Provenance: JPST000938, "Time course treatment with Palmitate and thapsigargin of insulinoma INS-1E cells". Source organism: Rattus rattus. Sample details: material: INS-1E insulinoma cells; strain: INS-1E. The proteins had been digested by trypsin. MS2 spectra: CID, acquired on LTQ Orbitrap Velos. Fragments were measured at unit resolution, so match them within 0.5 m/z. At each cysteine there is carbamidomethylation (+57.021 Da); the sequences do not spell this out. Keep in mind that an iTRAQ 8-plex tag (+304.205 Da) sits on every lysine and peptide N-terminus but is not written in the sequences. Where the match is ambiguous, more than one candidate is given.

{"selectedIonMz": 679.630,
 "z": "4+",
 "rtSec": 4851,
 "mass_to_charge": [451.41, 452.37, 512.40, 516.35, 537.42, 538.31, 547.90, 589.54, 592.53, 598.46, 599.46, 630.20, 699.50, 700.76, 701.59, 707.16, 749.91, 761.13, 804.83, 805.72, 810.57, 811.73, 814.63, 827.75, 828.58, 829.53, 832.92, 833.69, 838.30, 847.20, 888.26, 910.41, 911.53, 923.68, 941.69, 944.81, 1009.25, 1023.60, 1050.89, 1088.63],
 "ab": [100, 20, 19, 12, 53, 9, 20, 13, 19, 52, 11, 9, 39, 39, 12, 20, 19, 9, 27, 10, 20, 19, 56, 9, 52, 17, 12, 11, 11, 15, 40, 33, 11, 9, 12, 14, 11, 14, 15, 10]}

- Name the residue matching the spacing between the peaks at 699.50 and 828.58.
  The gap comes to 129.08. The residue that fits is glutamate (E), residue mass 129.04.

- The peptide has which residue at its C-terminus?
  Lysine, symbol K.

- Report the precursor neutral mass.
  2714.491 Da. Working: subtract the proton mass 1.00728 from the m/z, then multiply by 4.

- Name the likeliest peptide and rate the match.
  M[+15.9949]VDDELATKFLETFK (very high)

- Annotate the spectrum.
  y1 (451.41) | y2 (598.46) | y3 (699.50) | y4 (828.58) | y5 (941.69) | y6 (1088.63) | y7^2 (761.13) | y9^2 (847.20) | b5 (910.41) | b6 (1023.60) | b7^2 (547.90) | b9^2 (814.63) | b10^2 (888.26) | b11^2 (944.81) | b12^2 (1009.25) | y4-H2O (810.57) | y5-H2O (923.68) | b8-H2O^2 (589.54) | y2 iso1 (599.46) | y4 iso1 (829.53) | b5 iso1 (911.53)